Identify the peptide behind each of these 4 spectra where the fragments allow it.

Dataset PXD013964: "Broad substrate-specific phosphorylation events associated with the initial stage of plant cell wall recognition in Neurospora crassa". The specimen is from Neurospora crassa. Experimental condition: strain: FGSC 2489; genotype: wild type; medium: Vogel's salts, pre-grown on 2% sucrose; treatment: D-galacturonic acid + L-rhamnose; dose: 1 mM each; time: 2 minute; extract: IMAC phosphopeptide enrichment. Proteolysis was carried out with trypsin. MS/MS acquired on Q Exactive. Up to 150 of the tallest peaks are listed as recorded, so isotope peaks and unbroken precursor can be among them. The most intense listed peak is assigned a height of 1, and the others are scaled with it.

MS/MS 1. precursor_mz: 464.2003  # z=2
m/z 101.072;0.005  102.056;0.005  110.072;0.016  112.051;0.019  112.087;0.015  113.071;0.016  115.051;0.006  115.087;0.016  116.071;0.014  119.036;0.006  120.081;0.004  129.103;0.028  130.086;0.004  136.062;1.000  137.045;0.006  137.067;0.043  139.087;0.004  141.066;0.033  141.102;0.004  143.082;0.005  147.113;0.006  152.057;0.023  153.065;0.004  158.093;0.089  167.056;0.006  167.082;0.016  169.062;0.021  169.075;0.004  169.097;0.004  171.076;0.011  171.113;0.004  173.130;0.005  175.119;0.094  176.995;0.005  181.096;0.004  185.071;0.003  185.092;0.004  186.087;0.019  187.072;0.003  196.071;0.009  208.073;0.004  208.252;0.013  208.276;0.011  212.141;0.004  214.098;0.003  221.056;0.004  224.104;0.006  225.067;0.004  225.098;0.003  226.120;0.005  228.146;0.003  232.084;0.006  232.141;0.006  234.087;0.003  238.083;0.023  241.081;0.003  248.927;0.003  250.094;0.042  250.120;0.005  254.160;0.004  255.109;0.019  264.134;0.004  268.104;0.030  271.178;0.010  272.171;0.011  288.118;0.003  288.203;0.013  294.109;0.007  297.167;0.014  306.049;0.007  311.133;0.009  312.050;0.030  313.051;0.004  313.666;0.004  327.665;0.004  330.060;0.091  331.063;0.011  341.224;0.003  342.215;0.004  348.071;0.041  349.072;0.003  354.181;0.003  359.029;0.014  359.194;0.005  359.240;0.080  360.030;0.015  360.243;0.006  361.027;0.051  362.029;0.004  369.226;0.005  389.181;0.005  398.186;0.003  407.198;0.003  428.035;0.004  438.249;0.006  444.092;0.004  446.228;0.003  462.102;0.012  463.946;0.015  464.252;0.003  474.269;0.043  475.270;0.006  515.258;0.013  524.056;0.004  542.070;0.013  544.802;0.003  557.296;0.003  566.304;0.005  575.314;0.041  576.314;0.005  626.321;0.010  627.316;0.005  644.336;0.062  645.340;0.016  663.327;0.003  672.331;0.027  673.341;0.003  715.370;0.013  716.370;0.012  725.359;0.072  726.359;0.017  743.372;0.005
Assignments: Imm-R-NH3 (112.087) | a2 (158.093) | b2-NH3 (169.062) | y1 (175.119) | b2 (186.087) | b3-H3PO4 (255.109) | y2-NH3 (271.178) | int. TDA (288.118) | y2 (288.203) | y3-NH3 (342.215) | y3 (359.240) | y3 M+1 (360.243) | y4 (474.269) | y4 M+1 (475.270) | y5 (575.314) | y5 M+1 (576.314) | y6-H3PO4 (644.336) | y6-H3PO4 M+1 (645.340) | y7-H3PO4 (715.370) | y7-H3PO4 M+1 (716.370)
Peptide: NAS(ph)TDALR
Estimated confidence: 0.99
PTMs: phosphorylation on S3; Chemical formula: C33H59N12O17P; Theoretical neutral mass: 926.3859 Da; Matched intensity: 21%; Organism: Neurospora crassa; Stretches of unproven order: N1-A2

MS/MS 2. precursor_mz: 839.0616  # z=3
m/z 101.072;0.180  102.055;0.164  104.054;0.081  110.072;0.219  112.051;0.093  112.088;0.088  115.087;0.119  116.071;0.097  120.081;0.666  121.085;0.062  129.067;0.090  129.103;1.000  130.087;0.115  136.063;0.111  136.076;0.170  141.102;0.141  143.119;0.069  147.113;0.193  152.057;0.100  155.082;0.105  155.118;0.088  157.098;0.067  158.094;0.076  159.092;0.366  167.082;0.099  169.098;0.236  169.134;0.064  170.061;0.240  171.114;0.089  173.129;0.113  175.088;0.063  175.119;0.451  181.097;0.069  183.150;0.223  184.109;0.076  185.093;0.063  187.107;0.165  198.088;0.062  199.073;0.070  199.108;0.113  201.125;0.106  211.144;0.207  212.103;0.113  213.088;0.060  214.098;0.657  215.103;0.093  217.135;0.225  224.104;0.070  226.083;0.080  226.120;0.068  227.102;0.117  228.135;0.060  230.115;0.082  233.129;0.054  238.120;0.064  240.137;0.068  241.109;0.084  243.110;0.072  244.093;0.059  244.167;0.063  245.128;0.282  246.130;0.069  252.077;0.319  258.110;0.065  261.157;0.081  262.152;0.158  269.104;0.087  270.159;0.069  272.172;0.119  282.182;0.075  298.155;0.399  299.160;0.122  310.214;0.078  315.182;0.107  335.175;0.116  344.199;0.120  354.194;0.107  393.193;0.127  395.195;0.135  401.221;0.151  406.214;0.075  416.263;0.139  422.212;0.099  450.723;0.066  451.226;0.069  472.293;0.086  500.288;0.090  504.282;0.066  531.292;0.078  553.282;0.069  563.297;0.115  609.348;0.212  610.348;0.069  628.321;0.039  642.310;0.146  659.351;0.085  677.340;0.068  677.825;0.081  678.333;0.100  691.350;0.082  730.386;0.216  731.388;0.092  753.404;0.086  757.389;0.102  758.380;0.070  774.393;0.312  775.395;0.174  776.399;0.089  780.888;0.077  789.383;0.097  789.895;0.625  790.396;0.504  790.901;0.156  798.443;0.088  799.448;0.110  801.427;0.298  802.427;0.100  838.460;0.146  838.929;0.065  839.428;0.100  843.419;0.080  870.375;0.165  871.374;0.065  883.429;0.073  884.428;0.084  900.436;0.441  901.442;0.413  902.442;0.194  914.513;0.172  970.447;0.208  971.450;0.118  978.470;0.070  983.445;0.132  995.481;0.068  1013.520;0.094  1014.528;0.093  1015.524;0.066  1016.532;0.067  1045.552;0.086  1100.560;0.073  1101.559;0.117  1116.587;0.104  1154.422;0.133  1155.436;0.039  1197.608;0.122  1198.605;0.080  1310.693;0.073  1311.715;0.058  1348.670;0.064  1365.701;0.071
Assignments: Imm-Q (101.072) | Imm-E (102.055) | Imm-M (104.054) | Imm-R-NH3 (112.088) | Imm-Y (136.076) | b3-H2O 2+ (141.102) | y1-NH3 (158.094) | y1 (175.119) | b4-NH3 2+ (199.108) | b2-NH3 (211.144) | b3-NH3 (282.182) | y8 2+ (401.221) | y4 (416.263) | b8 2+ (451.226) | y5 (531.292) | y6 (659.351) | y7 (730.386) | y7 M+1 (731.388) | y8 (801.427) | y8 M+1 (802.427) | b8-H2O (883.429) | b8-NH3 (884.428) | y9 (914.513) | y10 (1045.552) | y11 (1116.587)
Peptide: VKADRDESSPY(ph)AAMLAAQDVAAR
Estimated confidence: 0.55
Lower-ranked matches: VKADRDESS(ph)PYAAMLAAQDVAAR (prob. 0.30); VKADRDES(ph)SPYAAMLAAQDVAAR (prob. 0.05)
Too few site-determining ions to place the modification firmly.
Organism: Neurospora crassa

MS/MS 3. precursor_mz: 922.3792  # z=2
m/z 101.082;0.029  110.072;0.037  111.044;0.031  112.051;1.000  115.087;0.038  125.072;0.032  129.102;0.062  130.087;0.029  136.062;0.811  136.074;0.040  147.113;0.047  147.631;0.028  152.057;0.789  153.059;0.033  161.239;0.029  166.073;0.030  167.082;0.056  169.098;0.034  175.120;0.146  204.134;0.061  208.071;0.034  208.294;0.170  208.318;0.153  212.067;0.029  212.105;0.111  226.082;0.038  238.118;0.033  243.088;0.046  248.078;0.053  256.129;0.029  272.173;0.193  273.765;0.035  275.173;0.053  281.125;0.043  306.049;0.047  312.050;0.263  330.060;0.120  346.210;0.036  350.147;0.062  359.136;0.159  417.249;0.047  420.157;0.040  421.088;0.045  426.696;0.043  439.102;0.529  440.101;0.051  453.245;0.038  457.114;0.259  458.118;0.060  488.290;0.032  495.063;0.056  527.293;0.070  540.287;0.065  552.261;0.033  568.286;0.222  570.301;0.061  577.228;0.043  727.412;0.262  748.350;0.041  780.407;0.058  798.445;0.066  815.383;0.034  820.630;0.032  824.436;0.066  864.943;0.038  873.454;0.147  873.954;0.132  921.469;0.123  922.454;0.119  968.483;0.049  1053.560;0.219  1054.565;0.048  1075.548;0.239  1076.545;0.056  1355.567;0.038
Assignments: y1-H2O (129.102) | y1-NH3 (130.087) | y1 (147.113) | y2 (204.134) | y3 (275.173) | y4 (346.210) | y5 (417.249) | y6 (488.290) | y13 2+ (527.293) | y9 (727.412) | y10 (798.445) | y13 (1053.560) | y13 M+1 (1054.565)
Peptide: S(ph)ASSS(ph)PNPSAAPAAAAAAGK
Estimated confidence: 0.50
Lower-ranked matches: SASS(ph)S(ph)PNPSAAPAAAAAAGK (prob. 0.20); SAS(ph)SS(ph)PNPSAAPAAAAAAGK (prob. 0.10); S(ph)ASS(ph)SPNPSAAPAAAAAAGK (prob. 0.05)
Too few site-determining ions to place the modification firmly.
Organism: Neurospora crassa

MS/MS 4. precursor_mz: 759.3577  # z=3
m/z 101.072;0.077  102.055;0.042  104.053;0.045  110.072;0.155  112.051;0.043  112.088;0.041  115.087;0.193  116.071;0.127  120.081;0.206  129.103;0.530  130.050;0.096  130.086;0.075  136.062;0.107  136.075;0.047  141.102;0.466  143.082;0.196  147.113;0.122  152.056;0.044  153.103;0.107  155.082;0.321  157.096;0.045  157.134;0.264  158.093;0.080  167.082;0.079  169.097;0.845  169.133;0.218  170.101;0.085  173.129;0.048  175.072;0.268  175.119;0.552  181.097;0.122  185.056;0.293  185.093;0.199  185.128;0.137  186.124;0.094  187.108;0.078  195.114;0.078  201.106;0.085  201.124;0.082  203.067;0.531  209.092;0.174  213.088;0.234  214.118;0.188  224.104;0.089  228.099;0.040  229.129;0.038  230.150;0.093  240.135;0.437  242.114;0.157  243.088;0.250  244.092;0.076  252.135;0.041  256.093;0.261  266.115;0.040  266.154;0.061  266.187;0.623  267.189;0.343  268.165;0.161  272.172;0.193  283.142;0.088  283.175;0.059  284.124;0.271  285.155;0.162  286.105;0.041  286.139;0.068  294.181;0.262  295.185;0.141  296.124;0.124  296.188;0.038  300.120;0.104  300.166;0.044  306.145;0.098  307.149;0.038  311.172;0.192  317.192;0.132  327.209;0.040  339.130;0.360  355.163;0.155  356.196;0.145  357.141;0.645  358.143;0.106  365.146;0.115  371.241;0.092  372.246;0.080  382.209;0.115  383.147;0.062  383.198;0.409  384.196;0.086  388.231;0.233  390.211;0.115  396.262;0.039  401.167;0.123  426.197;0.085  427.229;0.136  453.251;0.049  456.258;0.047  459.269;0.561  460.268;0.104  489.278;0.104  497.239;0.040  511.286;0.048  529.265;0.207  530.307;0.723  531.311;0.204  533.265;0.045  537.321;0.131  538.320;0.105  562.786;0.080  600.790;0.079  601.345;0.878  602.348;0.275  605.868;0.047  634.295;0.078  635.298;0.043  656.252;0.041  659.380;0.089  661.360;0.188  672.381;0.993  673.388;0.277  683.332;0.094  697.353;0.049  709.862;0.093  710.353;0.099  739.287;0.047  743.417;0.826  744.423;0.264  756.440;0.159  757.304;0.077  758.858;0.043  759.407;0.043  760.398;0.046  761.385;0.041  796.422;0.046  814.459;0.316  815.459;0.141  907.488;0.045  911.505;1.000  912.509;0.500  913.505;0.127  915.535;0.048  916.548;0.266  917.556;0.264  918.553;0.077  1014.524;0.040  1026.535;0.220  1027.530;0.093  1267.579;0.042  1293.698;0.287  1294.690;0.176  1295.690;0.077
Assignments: Imm-R-NH3 (112.088) | int. AA-CO (115.087) | int. PA-CO (141.102) | int. AA (143.082) | y1-NH3 (158.093) | int. PA (169.097) | int. PA M+1 (170.101) | a2 (175.072) | y1 (175.119) | b2-H2O (185.056) | int. PD-CO (185.093) | b2 (203.067) | int. PD (213.088) | int. AAA (214.118) | y2-NH3 (229.129) | int. TK (230.150) | int. PAA (240.135) | b3-H2O (256.093) | int. PAV (268.165) | int. DPA (284.124) | int. AAAA (285.155) | int. AVD (286.139) | int. PDS (300.120) | y3-NH3 (300.166) | int. PAAA (311.172) | y3 (317.192) | int. DPAA (355.163) | b4-H3PO4 (357.141) | b4-H3PO4 M+1 (358.143) | int. PAAAA (382.209) | y4 (388.231) | int. KPAV (396.262) | int. PDST (401.167) | y11 2+ (456.258) | y5 (459.269) | y5 M+1 (460.268) | int. PDSTK (529.265) | y6 (530.307) | y6 M+1 (531.311) | y7 (601.345) | y7 M+1 (602.348) | b13-H3PO4 2+ (634.295) | b7-H3PO4 (656.252) | y8 (672.381) | y8 M+1 (673.388) | y9 (743.417) | y9 M+1 (744.423) | b8-H3PO4 (757.304) | y10 (814.459) | y10 M+1 (815.459) | y11 (911.505) | y11 M+1 (912.509) | y11 M+2 (913.505) | y12 (1026.535) | y12 M+1 (1027.530) | b13-H3PO4 (1267.579) | y15 (1293.698)
Peptide: DSAT(ph)PDSTKPAVDPAAAAAAAAAR
Estimated confidence: 0.85
Lower-ranked matches: DSATPDS(ph)TKPAVDPAAAAAAAAAR (prob. 0.10)
Too few site-determining ions to place the modification firmly.
PTMs: phosphorylation on T4; Chemical formula: C91H151N28O38P; Theoretical neutral mass: 2275.0482 Da; Matched intensity: 59%; Organism: Neurospora crassa; Stretches of unproven order: D1-S2, A3-K9, P10-V12